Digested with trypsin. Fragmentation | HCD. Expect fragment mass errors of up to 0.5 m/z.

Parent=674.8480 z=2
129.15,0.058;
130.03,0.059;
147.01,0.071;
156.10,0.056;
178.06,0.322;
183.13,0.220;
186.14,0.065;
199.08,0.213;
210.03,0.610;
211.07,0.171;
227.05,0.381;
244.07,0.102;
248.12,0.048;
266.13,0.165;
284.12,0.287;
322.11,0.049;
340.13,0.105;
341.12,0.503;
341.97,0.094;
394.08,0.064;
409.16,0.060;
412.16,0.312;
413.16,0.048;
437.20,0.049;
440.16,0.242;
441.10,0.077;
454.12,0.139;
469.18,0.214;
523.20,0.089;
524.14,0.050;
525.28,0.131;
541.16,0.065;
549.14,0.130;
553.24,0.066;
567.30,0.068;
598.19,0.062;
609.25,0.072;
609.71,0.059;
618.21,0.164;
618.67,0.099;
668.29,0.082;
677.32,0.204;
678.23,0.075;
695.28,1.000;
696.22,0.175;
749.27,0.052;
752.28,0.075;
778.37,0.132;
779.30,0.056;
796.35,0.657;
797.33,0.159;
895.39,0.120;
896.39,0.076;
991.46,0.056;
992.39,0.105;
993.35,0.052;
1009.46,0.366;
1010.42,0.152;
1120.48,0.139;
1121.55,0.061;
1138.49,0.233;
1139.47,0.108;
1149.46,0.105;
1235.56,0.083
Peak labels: y1+ +K (147.01), y2+ +H (284.12), y3+ +Q (412.16), y4+ +G (469.18), y5+ +E (598.19), y6+ +P (695.28), y7+ +T (796.35), y8+ +V (895.39), y9+ +N (1009.46), y10+ +E (1138.49), y11+ +P (1235.56), y11++ (618.21), b2+ +LP (211.07), b3+ +E (340.13), b4+ +N (454.12), b5+ +V (553.24), y1-H2O+ (129.15), y1-NH3+ (130.03), y2-H2O+ (266.13), y3-H2O+ (394.08), y6-H2O+ (677.32), y7-H2O+ (778.37), y9-H2O+ (991.46), y9-NH3+ (992.39), y10-H2O+ (1120.48), y11-H2O++ (609.25), b3-H2O+ (322.11), b4-NH3+ (437.20), a2+ (183.13), a5+ (525.28), y3+ 13C (413.16), y6+ 13C (696.22), y7+ 13C (797.33), y8+ 13C (896.39), y9-NH3+ 13C (993.35), y9+ 13C (1010.42), y10+ 13C (1139.47)
Best match: LPENVTPEGQHK - 0.99
Modifications: none
Calculated monoisotopic mass: 1347.6783 Da
Precursor error: +2.3 ppm
Bond coverage: 11 of 11
Peptide ends: one end was not made by the enzyme